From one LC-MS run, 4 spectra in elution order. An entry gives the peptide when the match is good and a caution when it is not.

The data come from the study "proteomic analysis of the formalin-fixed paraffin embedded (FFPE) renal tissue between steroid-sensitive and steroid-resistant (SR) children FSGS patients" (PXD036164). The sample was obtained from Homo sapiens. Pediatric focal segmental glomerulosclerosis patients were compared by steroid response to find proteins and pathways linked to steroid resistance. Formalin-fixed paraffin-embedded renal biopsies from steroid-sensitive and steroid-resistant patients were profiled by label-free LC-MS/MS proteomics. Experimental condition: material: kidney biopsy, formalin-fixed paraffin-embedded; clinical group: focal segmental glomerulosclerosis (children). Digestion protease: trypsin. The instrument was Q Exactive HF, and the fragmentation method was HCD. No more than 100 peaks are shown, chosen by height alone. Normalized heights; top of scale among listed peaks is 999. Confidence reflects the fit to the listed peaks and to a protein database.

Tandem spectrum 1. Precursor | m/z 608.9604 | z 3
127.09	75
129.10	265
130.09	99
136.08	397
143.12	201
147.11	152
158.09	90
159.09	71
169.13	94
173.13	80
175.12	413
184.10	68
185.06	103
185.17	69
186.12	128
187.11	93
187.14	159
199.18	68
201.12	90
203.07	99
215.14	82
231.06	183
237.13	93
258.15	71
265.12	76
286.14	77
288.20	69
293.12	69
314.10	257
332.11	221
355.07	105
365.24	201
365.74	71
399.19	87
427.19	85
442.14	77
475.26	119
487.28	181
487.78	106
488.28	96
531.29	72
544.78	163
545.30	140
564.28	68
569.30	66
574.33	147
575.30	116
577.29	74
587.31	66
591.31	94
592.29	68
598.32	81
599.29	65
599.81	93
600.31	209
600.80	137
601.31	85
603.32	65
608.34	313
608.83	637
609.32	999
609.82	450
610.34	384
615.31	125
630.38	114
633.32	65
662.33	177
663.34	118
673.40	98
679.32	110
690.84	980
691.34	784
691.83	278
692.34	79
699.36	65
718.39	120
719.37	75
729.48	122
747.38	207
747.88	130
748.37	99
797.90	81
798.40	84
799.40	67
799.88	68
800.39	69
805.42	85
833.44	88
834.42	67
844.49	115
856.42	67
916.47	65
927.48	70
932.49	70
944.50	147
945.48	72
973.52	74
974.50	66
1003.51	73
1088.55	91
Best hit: DDTIYEDEDVK(me)EAIR, 65%; else DDTIYEDEDVKE(me)AIR, 20%; else other, 15%
What each peak is (best match): 175.12 y1 +R | 288.20 y2 +I | 630.38 y5 +K(me)EA | 729.48 y6 +V | 365.24 y6^2 | 844.49 y7 +D | 973.52 y8 +E | 487.28 y8^2 | 1088.55 y9 +D | 544.78 y9^2 | 690.84 y11^2 +YE | 747.38 y12^2 +I | 797.90 y13^2 +T | 231.06 b2 +DD | 332.11 b3 +T | 158.09 y1-17 | 600.31 y10-18^2 | 600.80 y10-17^2 | 314.10 b3-18 | 427.19 b4-18 | 203.07 a2 | 136.08 immonium Y | 365.74 y6^2 isotope | 487.78 y8^2 isotope | 488.28 y8^2 2nd isotope | 601.31 y10-17^2 isotope | 691.34 y11^2 isotope | 747.88 y12^2 isotope | 798.40 y13^2 isotope

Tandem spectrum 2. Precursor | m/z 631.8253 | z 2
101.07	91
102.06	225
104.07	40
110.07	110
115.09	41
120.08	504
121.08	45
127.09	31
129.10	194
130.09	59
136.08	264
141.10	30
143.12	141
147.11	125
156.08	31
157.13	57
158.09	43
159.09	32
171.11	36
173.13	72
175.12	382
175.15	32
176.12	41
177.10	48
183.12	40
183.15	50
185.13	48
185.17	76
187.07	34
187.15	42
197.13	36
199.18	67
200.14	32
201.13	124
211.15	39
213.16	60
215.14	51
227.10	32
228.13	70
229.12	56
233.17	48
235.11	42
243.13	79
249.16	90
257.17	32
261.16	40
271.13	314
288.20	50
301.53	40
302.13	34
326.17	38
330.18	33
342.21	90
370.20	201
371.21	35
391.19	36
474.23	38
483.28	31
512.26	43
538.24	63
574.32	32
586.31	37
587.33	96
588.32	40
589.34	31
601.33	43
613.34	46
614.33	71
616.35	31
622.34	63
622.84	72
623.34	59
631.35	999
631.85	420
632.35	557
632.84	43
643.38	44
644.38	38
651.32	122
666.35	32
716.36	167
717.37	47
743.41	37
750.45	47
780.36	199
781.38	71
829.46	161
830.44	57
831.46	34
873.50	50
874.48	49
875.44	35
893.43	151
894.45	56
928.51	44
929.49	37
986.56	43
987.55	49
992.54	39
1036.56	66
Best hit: (fo)-IEVIEIM(ox)TDR, 85%; else other, 15%
Modified residues: formylation on the N-terminus and oxidation on M7 | Monoisotopic mass: 1261.6224 Da | Error: +10.8 ppm | Bond coverage: 6 of 9 | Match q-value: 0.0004
What each peak is: 175.12 y1 +R | 391.19 y3 +TD | 651.32 y5 +IM(ox) | 780.36 y6 +E | 271.13 b2 +(fo)-IE | 370.20 b3 +V | 483.28 b4 +I | 158.09 y1-17 | 716.36 y6-64 | 875.44 y7-18 | 928.51 y8-64 | 243.13 a2 | 342.21 a3 | 102.06 immonium E | 717.37 y6-64 isotope

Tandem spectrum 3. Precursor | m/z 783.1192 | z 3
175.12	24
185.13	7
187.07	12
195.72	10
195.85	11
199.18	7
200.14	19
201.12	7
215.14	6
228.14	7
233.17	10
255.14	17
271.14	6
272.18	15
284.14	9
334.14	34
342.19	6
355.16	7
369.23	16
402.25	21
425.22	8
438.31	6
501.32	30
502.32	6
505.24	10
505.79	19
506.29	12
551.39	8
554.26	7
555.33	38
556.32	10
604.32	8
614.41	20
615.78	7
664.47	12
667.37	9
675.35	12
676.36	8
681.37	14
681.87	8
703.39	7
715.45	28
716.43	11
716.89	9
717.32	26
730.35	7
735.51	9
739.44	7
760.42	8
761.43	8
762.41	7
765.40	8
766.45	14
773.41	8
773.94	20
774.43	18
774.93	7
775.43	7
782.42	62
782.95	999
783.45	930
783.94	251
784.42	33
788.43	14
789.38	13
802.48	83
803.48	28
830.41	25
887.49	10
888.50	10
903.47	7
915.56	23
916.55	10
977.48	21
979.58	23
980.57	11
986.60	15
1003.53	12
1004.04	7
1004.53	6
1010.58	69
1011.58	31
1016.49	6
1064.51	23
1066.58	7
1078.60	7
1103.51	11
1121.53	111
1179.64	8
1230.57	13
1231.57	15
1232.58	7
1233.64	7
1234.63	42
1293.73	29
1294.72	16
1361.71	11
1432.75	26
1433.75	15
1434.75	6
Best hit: KPLVIIAEDVD(-h2o)GEALSTLVLNR, 65%; else KPLVIIAEDVDGE(-h2o)ALSTLVLNR, 20%; else other, 15%
What each peak is (best match): 175.12 y1 +R | 402.25 y3 +LN | 501.32 y4 +V | 614.41 y5 +L | 715.45 y6 +T | 802.48 y7 +S | 915.56 y8 +L | 986.60 y9 +A | 438.31 b4 | 551.39 b5 +I | 664.47 b6 +I | 735.51 b7 +A | 979.58 b9 +ED | 1361.71 b13 | 681.37 b13^2 | 1432.75 b14 +A | 716.89 b14^2 | 1078.60 b21-17^2 | 502.32 y4 isotope | 681.87 b13^2 isotope | 803.48 y7 isotope | 1433.75 b14 isotope | 1434.75 b14 2nd isotope

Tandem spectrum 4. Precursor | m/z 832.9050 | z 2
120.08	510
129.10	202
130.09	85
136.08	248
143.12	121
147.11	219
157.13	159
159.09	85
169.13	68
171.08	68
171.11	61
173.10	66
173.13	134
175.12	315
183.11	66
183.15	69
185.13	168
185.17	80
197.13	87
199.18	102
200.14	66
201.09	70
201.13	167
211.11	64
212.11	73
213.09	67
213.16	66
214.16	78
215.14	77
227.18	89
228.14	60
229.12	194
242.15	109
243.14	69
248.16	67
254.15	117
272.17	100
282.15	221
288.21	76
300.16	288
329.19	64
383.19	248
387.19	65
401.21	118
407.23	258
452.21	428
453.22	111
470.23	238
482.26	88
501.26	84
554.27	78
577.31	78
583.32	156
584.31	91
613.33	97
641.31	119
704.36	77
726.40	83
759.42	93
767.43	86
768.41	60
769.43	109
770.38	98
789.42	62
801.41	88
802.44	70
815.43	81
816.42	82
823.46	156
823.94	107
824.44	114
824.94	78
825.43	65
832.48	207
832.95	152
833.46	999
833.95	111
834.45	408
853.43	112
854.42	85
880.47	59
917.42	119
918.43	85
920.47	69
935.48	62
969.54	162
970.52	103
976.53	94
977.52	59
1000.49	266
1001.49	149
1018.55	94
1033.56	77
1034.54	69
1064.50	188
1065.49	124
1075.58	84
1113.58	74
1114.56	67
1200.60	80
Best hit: (fo)-ISATSIFFESM(ox)PYK, 90%
Modified residues: formylation on the N-terminus and oxidation on M11 | Monoisotopic mass: 1663.7804 Da | Error: +9.1 ppm | Bond coverage: 9 of 13 | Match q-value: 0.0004
What each peak is: 147.11 y1 +K | 407.23 y3 +PY | 554.27 y4 +M(ox) | 641.31 y5 +S | 917.42 y7 +FE | 1064.50 y8 +F | 229.12 b2 +(fo)-IS | 300.16 b3 +A | 401.21 b4 +T | 129.10 y1-18 | 130.09 y1-17 | 577.31 y5-64 | 1000.49 y8-64 | 1113.58 y9-64 | 1200.60 y10-64 | 211.11 b2-18 | 282.15 b3-18 | 383.19 b4-18 | 470.23 b5-18 | 583.32 b6-18 | 201.13 a2 | 272.17 a3 | 120.08 immonium F | 136.08 immonium Y | 1001.49 y8-64 isotope